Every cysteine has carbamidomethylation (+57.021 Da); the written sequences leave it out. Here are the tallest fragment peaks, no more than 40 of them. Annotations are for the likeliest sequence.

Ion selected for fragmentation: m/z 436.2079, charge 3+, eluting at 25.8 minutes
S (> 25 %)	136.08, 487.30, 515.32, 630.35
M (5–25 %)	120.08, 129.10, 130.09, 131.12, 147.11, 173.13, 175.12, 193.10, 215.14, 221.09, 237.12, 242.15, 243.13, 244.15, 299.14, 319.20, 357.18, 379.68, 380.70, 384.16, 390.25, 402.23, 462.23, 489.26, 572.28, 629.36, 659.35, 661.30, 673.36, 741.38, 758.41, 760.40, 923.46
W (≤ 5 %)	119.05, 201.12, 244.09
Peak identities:
| m/z | ion |
|---|---|
| 136.08 | immonium Y |
| 175.12 | y1 |
| 193.10 | a2 |
| 221.09 | b2 |
| 244.15 | y4^2+ |
| 380.70 | y7^2+ |
| 384.16 | b3 |
| 390.25 | y3 |
| 462.23 | y8^2+ |
| 487.30 | y4 |
| 572.28 | y10^2+ |
| 659.35 | y6 |
| 760.40 | y7 |
| 923.46 | y8 |
Peptide call: YGYYTGDPSKR
Certainty: very strong
Alternatives: nothing close
PTMs: none
Molecular formula: C59H83N15O19
Error: +2.2 ppm
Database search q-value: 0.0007
From protein: Glutathione S-transferase 3, mitochondrial (Mgst3, G3HPP3)
Protein positions: 102-112
Termini: one end was not made by the enzyme

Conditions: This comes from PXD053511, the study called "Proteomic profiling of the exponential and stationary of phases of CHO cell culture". The sample material stems from Cricetulus griseus. Recorded for this sample: strain: CHO-K1GS (non-antibody producing); material: cell pellet; medium: CD FortiCHO with 4 mM L-glutamine; treatment: cycloheximide before harvest; dose: 100 µg/ml for 5 min; time: 96 h (exponential phase). Digested with trypsin. Instrument: Orbitrap Eclipse (fragmentation by HCD).